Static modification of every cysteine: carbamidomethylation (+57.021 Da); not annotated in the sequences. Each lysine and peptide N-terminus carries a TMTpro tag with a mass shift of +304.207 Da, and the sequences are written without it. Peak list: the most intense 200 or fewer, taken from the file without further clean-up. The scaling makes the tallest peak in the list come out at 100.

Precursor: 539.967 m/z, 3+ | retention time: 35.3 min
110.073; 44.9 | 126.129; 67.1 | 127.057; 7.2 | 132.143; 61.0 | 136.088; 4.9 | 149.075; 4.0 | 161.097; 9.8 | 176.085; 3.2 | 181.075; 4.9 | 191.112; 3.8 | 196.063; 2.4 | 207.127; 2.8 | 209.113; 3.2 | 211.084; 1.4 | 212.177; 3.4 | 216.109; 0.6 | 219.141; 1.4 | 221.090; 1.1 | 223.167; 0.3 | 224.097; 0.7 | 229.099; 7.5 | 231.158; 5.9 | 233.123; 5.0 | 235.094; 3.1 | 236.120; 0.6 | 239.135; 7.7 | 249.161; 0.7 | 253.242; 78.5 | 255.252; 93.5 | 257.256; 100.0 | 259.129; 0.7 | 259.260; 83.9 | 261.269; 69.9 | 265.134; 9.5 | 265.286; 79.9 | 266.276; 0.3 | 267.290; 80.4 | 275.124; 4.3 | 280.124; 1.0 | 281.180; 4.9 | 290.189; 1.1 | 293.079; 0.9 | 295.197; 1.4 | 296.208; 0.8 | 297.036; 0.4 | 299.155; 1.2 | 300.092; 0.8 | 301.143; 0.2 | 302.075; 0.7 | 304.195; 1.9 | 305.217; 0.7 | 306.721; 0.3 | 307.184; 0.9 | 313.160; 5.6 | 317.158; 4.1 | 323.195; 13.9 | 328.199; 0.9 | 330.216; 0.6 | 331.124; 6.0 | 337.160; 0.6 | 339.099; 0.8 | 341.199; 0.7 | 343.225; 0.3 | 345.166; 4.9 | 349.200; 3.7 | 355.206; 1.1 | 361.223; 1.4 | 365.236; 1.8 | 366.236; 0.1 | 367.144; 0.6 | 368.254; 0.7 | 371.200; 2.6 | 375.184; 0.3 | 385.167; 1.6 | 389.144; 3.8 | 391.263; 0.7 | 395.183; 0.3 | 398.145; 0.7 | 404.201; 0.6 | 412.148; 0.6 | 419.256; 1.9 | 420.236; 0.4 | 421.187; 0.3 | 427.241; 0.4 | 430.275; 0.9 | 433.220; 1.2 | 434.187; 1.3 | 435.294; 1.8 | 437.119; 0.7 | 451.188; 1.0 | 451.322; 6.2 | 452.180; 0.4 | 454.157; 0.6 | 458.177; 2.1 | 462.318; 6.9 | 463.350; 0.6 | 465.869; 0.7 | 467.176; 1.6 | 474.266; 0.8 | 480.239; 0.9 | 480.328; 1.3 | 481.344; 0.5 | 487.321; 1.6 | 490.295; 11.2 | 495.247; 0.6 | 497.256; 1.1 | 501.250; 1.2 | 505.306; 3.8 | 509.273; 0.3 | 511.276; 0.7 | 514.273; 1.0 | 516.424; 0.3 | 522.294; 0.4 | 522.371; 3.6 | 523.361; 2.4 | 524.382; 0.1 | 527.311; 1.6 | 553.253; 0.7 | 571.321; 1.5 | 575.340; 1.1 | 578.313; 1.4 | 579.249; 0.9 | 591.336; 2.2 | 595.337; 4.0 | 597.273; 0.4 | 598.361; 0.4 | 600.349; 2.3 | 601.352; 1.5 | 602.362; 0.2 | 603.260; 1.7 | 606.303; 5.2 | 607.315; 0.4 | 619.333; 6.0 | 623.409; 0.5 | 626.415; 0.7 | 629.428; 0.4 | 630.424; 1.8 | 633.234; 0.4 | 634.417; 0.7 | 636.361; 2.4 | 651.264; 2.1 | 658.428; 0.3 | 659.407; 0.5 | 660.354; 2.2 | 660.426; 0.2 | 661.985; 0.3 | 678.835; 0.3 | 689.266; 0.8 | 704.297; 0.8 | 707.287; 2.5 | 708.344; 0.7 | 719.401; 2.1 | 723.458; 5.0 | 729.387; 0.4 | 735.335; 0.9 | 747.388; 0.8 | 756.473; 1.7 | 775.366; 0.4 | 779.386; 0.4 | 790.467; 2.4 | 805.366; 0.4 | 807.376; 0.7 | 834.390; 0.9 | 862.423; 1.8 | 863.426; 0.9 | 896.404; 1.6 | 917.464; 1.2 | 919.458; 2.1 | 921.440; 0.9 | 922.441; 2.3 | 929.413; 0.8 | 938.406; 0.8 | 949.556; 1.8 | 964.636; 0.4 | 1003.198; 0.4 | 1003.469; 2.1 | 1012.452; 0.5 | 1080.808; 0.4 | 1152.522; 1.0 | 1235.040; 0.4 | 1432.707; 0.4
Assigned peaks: nothing assigned
Rank 1: unidentified
Neutral mass: 1616.879 Da

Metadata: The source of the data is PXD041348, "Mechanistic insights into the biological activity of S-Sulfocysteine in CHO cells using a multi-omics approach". Material from Cricetulus griseus was analysed. Recorded for this sample: run type: fraction series; strain: CHO-K1 GS; material: cells; extract: tryptic peptides, high pH reversed-phase fraction; fraction: fraction 1. Proteolysis was carried out with trypsin. Instrument of acquisition: timsTOF Pro.